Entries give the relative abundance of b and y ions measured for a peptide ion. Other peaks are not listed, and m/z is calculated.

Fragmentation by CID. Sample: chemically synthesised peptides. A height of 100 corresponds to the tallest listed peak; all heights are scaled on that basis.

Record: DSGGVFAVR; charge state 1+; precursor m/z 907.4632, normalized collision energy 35
m_z: 317.11 RelativeIntensity: 1 id: b4
m_z: 345.22 RelativeIntensity: 1 id: y3
m_z: 416.18 RelativeIntensity: 1 id: b5
m_z: 492.29 RelativeIntensity: 1 id: y4
m_z: 563.25 RelativeIntensity: 1 id: b6
m_z: 591.36 RelativeIntensity: 1 id: y5
m_z: 634.28 RelativeIntensity: 3 id: b7
m_z: 648.38 RelativeIntensity: 2 id: y6
m_z: 705.40 RelativeIntensity: 3 id: y7
m_z: 733.35 RelativeIntensity: 1 id: b8
m_z: 792.44 RelativeIntensity: 100 id: y8

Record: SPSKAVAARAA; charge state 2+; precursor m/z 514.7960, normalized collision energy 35
m_z: 185.09 RelativeIntensity: 7 id: b2
m_z: 236.13 RelativeIntensity: 1 id: b5^2+
m_z: 272.12 RelativeIntensity: 4 id: b3
m_z: 315.19 RelativeIntensity: 1 id: y7^2+
m_z: 317.19 RelativeIntensity: 5 id: y3
m_z: 379.24 RelativeIntensity: 34 id: y8^2+
m_z: 388.23 RelativeIntensity: 15 id: y4
m_z: 400.22 RelativeIntensity: 23 id: b4
m_z: 422.75 RelativeIntensity: 46 id: y9^2+
m_z: 434.75 RelativeIntensity: 30 id: b9^2+
m_z: 459.27 RelativeIntensity: 45 id: y5
m_z: 470.27 RelativeIntensity: 33 id: b10^2+
m_z: 471.26 RelativeIntensity: 43 id: b5
m_z: 471.28 RelativeIntensity: 43 id: y10^2+
m_z: 558.34 RelativeIntensity: 73 id: y6
m_z: 570.32 RelativeIntensity: 24 id: b6
m_z: 629.37 RelativeIntensity: 100 id: y7
m_z: 641.36 RelativeIntensity: 6 id: b7
m_z: 712.40 RelativeIntensity: 5 id: b8
m_z: 757.47 RelativeIntensity: 17 id: y8
m_z: 844.50 RelativeIntensity: 11 id: y9
m_z: 868.50 RelativeIntensity: 2 id: b9
m_z: 939.54 RelativeIntensity: 1 id: b10

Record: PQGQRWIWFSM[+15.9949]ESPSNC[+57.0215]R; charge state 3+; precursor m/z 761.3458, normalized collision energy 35
m_z: 225.10 RelativeIntensity: 1 id: y3^2+
m_z: 226.12 RelativeIntensity: 4 id: b2
m_z: 283.14 RelativeIntensity: 2 id: b3
m_z: 284.15 RelativeIntensity: 5 id: b5^2+
m_z: 317.14 RelativeIntensity: 3 id: y5^2+
m_z: 335.15 RelativeIntensity: 6 id: y2
m_z: 360.66 RelativeIntensity: 3 id: y6^2+
m_z: 377.19 RelativeIntensity: 3 id: b6^2+
m_z: 411.20 RelativeIntensity: 4 id: b4
m_z: 425.18 RelativeIntensity: 3 id: y7^2+
m_z: 433.74 RelativeIntensity: 5 id: b7^2+
m_z: 449.19 RelativeIntensity: 5 id: y3
m_z: 498.70 RelativeIntensity: 5 id: y8^2+
m_z: 526.77 RelativeIntensity: 23 id: b8^2+
m_z: 536.22 RelativeIntensity: 10 id: y4
m_z: 542.21 RelativeIntensity: 12 id: y9^2+
m_z: 567.30 RelativeIntensity: 6 id: b5
m_z: 600.31 RelativeIntensity: 26 id: b9^2+
m_z: 615.75 RelativeIntensity: 13 id: y10^2+
m_z: 633.28 RelativeIntensity: 100 id: y5
m_z: 643.83 RelativeIntensity: 14 id: b10^2+
m_z: 708.79 RelativeIntensity: 39 id: y11^2+
m_z: 717.34 RelativeIntensity: 46 id: b11^2+
m_z: 720.31 RelativeIntensity: 67 id: y6
m_z: 753.38 RelativeIntensity: 13 id: b6
m_z: 765.33 RelativeIntensity: 1 id: y12^2+
m_z: 825.38 RelativeIntensity: 57 id: b13^2+
m_z: 849.35 RelativeIntensity: 43 id: y7
m_z: 858.37 RelativeIntensity: 5 id: y13^2+
m_z: 866.46 RelativeIntensity: 33 id: b7
m_z: 917.42 RelativeIntensity: 5 id: b15^2+
m_z: 936.42 RelativeIntensity: 12 id: y14^2+
m_z: 974.44 RelativeIntensity: 10 id: b16^2+
m_z: 996.39 RelativeIntensity: 23 id: y8
m_z: 1000.45 RelativeIntensity: 5 id: y15^2+
m_z: 1052.54 RelativeIntensity: 25 id: b8
m_z: 1083.42 RelativeIntensity: 30 id: y9
m_z: 1092.99 RelativeIntensity: 6 id: y17^2+
m_z: 1199.61 RelativeIntensity: 22 id: b9
m_z: 1230.49 RelativeIntensity: 12 id: y10
m_z: 1286.64 RelativeIntensity: 7 id: b10
m_z: 1416.57 RelativeIntensity: 5 id: y11
m_z: 1433.68 RelativeIntensity: 2 id: b11
m_z: 1529.65 RelativeIntensity: 1 id: y12
m_z: 1562.72 RelativeIntensity: 1 id: b12
m_z: 1649.75 RelativeIntensity: 1 id: b13

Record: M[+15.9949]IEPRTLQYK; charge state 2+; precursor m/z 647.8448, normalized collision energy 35
m_z: 261.13 RelativeIntensity: 17 id: b2
m_z: 310.18 RelativeIntensity: 36 id: y2
m_z: 322.17 RelativeIntensity: 2 id: b5^2+
m_z: 390.17 RelativeIntensity: 43 id: b3
m_z: 404.74 RelativeIntensity: 2 id: y6^2+
m_z: 429.23 RelativeIntensity: 3 id: b7^2+
m_z: 438.23 RelativeIntensity: 11 id: y3
m_z: 453.26 RelativeIntensity: 45 id: y7^2+
m_z: 487.22 RelativeIntensity: 2 id: b4
m_z: 493.26 RelativeIntensity: 19 id: b8^2+
m_z: 517.79 RelativeIntensity: 22 id: y8^2+
m_z: 551.32 RelativeIntensity: 5 id: y4
m_z: 574.33 RelativeIntensity: 23 id: y9^2+
m_z: 652.37 RelativeIntensity: 1 id: y5
m_z: 744.37 RelativeIntensity: 7 id: b6
m_z: 808.47 RelativeIntensity: 4 id: y6
m_z: 857.45 RelativeIntensity: 19 id: b7
m_z: 905.52 RelativeIntensity: 100 id: y7
m_z: 985.51 RelativeIntensity: 77 id: b8
m_z: 1034.56 RelativeIntensity: 20 id: y8
m_z: 1147.65 RelativeIntensity: 4 id: y9
m_z: 1148.58 RelativeIntensity: 52 id: b9

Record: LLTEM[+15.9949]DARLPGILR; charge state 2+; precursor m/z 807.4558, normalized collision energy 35
m_z: 227.18 RelativeIntensity: 1 id: b2
m_z: 288.20 RelativeIntensity: 3 id: y2
m_z: 328.22 RelativeIntensity: 1 id: b3
m_z: 401.29 RelativeIntensity: 3 id: y3
m_z: 412.78 RelativeIntensity: 2 id: y7^2+
m_z: 448.30 RelativeIntensity: 100 id: y8^2+
m_z: 457.27 RelativeIntensity: 1 id: b4
m_z: 458.31 RelativeIntensity: 3 id: y4
m_z: 505.81 RelativeIntensity: 5 id: y9^2+
m_z: 530.28 RelativeIntensity: 4 id: b9^2+
m_z: 555.36 RelativeIntensity: 30 id: y5
m_z: 578.81 RelativeIntensity: 2 id: b10^2+
m_z: 579.33 RelativeIntensity: 10 id: y10^2+
m_z: 604.30 RelativeIntensity: 3 id: b5
m_z: 607.32 RelativeIntensity: 5 id: b11^2+
m_z: 663.86 RelativeIntensity: 4 id: b12^2+
m_z: 668.45 RelativeIntensity: 20 id: y6
m_z: 694.37 RelativeIntensity: 6 id: y12^2+
m_z: 719.33 RelativeIntensity: 17 id: b6
m_z: 720.40 RelativeIntensity: 7 id: b13^2+
m_z: 790.37 RelativeIntensity: 14 id: b7
m_z: 824.55 RelativeIntensity: 2 id: y7
m_z: 895.58 RelativeIntensity: 39 id: y8
m_z: 946.47 RelativeIntensity: 8 id: b8
m_z: 1010.61 RelativeIntensity: 2 id: y9
m_z: 1059.55 RelativeIntensity: 14 id: b9
m_z: 1156.60 RelativeIntensity: 1 id: b10
m_z: 1157.65 RelativeIntensity: 1 id: y10
m_z: 1213.62 RelativeIntensity: 3 id: b11
m_z: 1286.69 RelativeIntensity: 1 id: y11
m_z: 1326.71 RelativeIntensity: 6 id: b12
m_z: 1387.74 RelativeIntensity: 1 id: y12
m_z: 1439.79 RelativeIntensity: 16 id: b13

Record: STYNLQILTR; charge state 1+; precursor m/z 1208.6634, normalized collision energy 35
m_z: 352.15 RelativeIntensity: 1 id: b3
m_z: 389.25 RelativeIntensity: 20 id: y3
m_z: 466.19 RelativeIntensity: 31 id: b4
m_z: 502.33 RelativeIntensity: 69 id: y4
m_z: 579.28 RelativeIntensity: 100 id: b5
m_z: 630.39 RelativeIntensity: 60 id: y5
m_z: 707.34 RelativeIntensity: 50 id: b6
m_z: 743.48 RelativeIntensity: 87 id: y6
m_z: 820.42 RelativeIntensity: 85 id: b7
m_z: 857.52 RelativeIntensity: 45 id: y7
m_z: 933.50 RelativeIntensity: 13 id: b8
m_z: 1020.58 RelativeIntensity: 91 id: y8
m_z: 1034.55 RelativeIntensity: 4 id: b9
m_z: 1121.63 RelativeIntensity: 18 id: y9

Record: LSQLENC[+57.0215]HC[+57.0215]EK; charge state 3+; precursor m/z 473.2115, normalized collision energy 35
m_z: 147.11 RelativeIntensity: 1 id: y1
m_z: 201.12 RelativeIntensity: 11 id: b2
m_z: 218.60 RelativeIntensity: 1 id: y3^2+
m_z: 276.16 RelativeIntensity: 1 id: y2
m_z: 287.13 RelativeIntensity: 1 id: y4^2+
m_z: 329.18 RelativeIntensity: 2 id: b3
m_z: 367.14 RelativeIntensity: 1 id: y5^2+
m_z: 424.16 RelativeIntensity: 6 id: y6^2+
m_z: 436.19 RelativeIntensity: 2 id: y3
m_z: 442.27 RelativeIntensity: 2 id: b4
m_z: 488.68 RelativeIntensity: 12 id: y7^2+
m_z: 491.72 RelativeIntensity: 1 id: b8^2+
m_z: 545.23 RelativeIntensity: 45 id: y8^2+
m_z: 571.31 RelativeIntensity: 1 id: b5
m_z: 573.24 RelativeIntensity: 1 id: y4
m_z: 609.26 RelativeIntensity: 100 id: y9^2+
m_z: 636.26 RelativeIntensity: 1 id: b10^2+
m_z: 652.77 RelativeIntensity: 52 id: y10^2+
m_z: 685.35 RelativeIntensity: 1 id: b6
m_z: 733.28 RelativeIntensity: 1 id: y5
m_z: 845.38 RelativeIntensity: 1 id: b7
m_z: 847.32 RelativeIntensity: 1 id: y6
m_z: 976.36 RelativeIntensity: 1 id: y7
m_z: 982.44 RelativeIntensity: 1 id: b8
m_z: 1089.45 RelativeIntensity: 1 id: y8
m_z: 1142.47 RelativeIntensity: 1 id: b9

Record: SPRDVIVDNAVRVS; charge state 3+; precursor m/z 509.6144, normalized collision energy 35
m_z: 171.10 RelativeIntensity: 1 id: b3^2+
m_z: 181.11 RelativeIntensity: 1 id: y3^2+
m_z: 185.09 RelativeIntensity: 2 id: b2
m_z: 205.12 RelativeIntensity: 7 id: y2
m_z: 228.61 RelativeIntensity: 1 id: b4^2+
m_z: 266.17 RelativeIntensity: 1 id: y5^2+
m_z: 278.15 RelativeIntensity: 1 id: b5^2+
m_z: 323.19 RelativeIntensity: 8 id: y6^2+
m_z: 334.69 RelativeIntensity: 10 id: b6^2+
m_z: 341.19 RelativeIntensity: 1 id: b3
m_z: 361.22 RelativeIntensity: 40 id: y3
m_z: 380.70 RelativeIntensity: 16 id: y7^2+
m_z: 384.22 RelativeIntensity: 27 id: b7^2+
m_z: 430.24 RelativeIntensity: 24 id: y8^2+
m_z: 441.74 RelativeIntensity: 62 id: b8^2+
m_z: 456.22 RelativeIntensity: 2 id: b4
m_z: 460.29 RelativeIntensity: 100 id: y4
m_z: 486.78 RelativeIntensity: 4 id: y9^2+
m_z: 498.76 RelativeIntensity: 15 id: b9^2+
m_z: 531.32 RelativeIntensity: 20 id: y5
m_z: 534.28 RelativeIntensity: 71 id: b10^2+
m_z: 555.29 RelativeIntensity: 10 id: b5
m_z: 583.81 RelativeIntensity: 15 id: b11^2+
m_z: 645.37 RelativeIntensity: 21 id: y6
m_z: 661.86 RelativeIntensity: 71 id: b12^2+
m_z: 668.37 RelativeIntensity: 37 id: b6
m_z: 671.88 RelativeIntensity: 1 id: y12^2+
m_z: 711.40 RelativeIntensity: 32 id: b13^2+
m_z: 720.40 RelativeIntensity: 1 id: y13^2+
m_z: 760.39 RelativeIntensity: 20 id: y7
m_z: 767.44 RelativeIntensity: 17 id: b7
m_z: 859.46 RelativeIntensity: 4 id: y8
m_z: 882.47 RelativeIntensity: 6 id: b8
m_z: 972.55 RelativeIntensity: 1 id: y9
m_z: 996.51 RelativeIntensity: 1 id: b9
m_z: 1067.55 RelativeIntensity: 1 id: b10
m_z: 1071.62 RelativeIntensity: 1 id: y10

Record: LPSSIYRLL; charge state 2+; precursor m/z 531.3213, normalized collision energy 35
m_z: 211.14 RelativeIntensity: 7 id: b2
m_z: 245.19 RelativeIntensity: 2 id: y2
m_z: 298.18 RelativeIntensity: 3 id: b3
m_z: 339.22 RelativeIntensity: 2 id: y5^2+
m_z: 385.21 RelativeIntensity: 3 id: b4
m_z: 401.29 RelativeIntensity: 6 id: y3
m_z: 409.23 RelativeIntensity: 10 id: b7^2+
m_z: 426.25 RelativeIntensity: 2 id: y7^2+
m_z: 465.77 RelativeIntensity: 17 id: b8^2+
m_z: 474.78 RelativeIntensity: 100 id: y8^2+
m_z: 498.29 RelativeIntensity: 7 id: b5
m_z: 564.35 RelativeIntensity: 34 id: y4
m_z: 661.36 RelativeIntensity: 1 id: b6
m_z: 677.43 RelativeIntensity: 10 id: y5
m_z: 764.47 RelativeIntensity: 10 id: y6
m_z: 817.46 RelativeIntensity: 5 id: b7
m_z: 851.50 RelativeIntensity: 28 id: y7
m_z: 930.54 RelativeIntensity: 2 id: b8
m_z: 948.55 RelativeIntensity: 4 id: y8

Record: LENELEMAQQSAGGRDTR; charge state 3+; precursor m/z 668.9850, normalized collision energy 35
m_z: 196.10 RelativeIntensity: 1 id: y3^2+
m_z: 243.13 RelativeIntensity: 7 id: b2
m_z: 274.15 RelativeIntensity: 1 id: y4^2+
m_z: 276.17 RelativeIntensity: 9 id: y2
m_z: 302.66 RelativeIntensity: 1 id: y5^2+
m_z: 331.17 RelativeIntensity: 1 id: y6^2+
m_z: 357.18 RelativeIntensity: 3 id: b3
m_z: 366.69 RelativeIntensity: 1 id: y7^2+
m_z: 391.19 RelativeIntensity: 1 id: y3
m_z: 410.21 RelativeIntensity: 2 id: y8^2+
m_z: 474.24 RelativeIntensity: 3 id: y9^2+
m_z: 486.22 RelativeIntensity: 5 id: b4
m_z: 538.27 RelativeIntensity: 6 id: y10^2+
m_z: 547.29 RelativeIntensity: 1 id: y4
m_z: 573.78 RelativeIntensity: 11 id: y11^2+
m_z: 599.30 RelativeIntensity: 5 id: b5
m_z: 604.32 RelativeIntensity: 1 id: y5
m_z: 639.30 RelativeIntensity: 20 id: y12^2+
m_z: 661.34 RelativeIntensity: 1 id: y6
m_z: 703.83 RelativeIntensity: 24 id: y13^2+
m_z: 728.35 RelativeIntensity: 3 id: b6
m_z: 732.37 RelativeIntensity: 1 id: y7
m_z: 760.37 RelativeIntensity: 35 id: y14^2+
m_z: 807.88 RelativeIntensity: 1 id: b15^2+
m_z: 824.89 RelativeIntensity: 13 id: y15^2+
m_z: 859.39 RelativeIntensity: 1 id: b7
m_z: 865.39 RelativeIntensity: 12 id: b16^2+
m_z: 881.91 RelativeIntensity: 100 id: y16^2+
m_z: 915.92 RelativeIntensity: 1 id: b17^2+
m_z: 930.42 RelativeIntensity: 1 id: b8
m_z: 946.43 RelativeIntensity: 10 id: y17^2+
m_z: 947.47 RelativeIntensity: 3 id: y9
m_z: 1058.48 RelativeIntensity: 1 id: b9
m_z: 1075.52 RelativeIntensity: 1 id: y10
m_z: 1146.56 RelativeIntensity: 1 id: y11
m_z: 1186.54 RelativeIntensity: 1 id: b10
m_z: 1273.57 RelativeIntensity: 1 id: b11
m_z: 1344.61 RelativeIntensity: 1 id: b12
m_z: 1401.63 RelativeIntensity: 1 id: b13
m_z: 1458.65 RelativeIntensity: 1 id: b14

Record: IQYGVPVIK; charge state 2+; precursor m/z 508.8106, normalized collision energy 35
m_z: 147.11 RelativeIntensity: 1 id: y1
m_z: 242.15 RelativeIntensity: 31 id: b2
m_z: 260.20 RelativeIntensity: 1 id: y2
m_z: 359.27 RelativeIntensity: 1 id: y3
m_z: 388.24 RelativeIntensity: 1 id: y7^2+
m_z: 405.21 RelativeIntensity: 8 id: b3
m_z: 452.27 RelativeIntensity: 6 id: y8^2+
m_z: 456.32 RelativeIntensity: 9 id: y4
m_z: 462.23 RelativeIntensity: 1 id: b4
m_z: 555.39 RelativeIntensity: 1 id: y5
m_z: 561.30 RelativeIntensity: 5 id: b5
m_z: 612.41 RelativeIntensity: 15 id: y6
m_z: 658.36 RelativeIntensity: 1 id: b6
m_z: 757.42 RelativeIntensity: 2 id: b7
m_z: 775.47 RelativeIntensity: 100 id: y7
m_z: 870.51 RelativeIntensity: 2 id: b8
m_z: 903.53 RelativeIntensity: 1 id: y8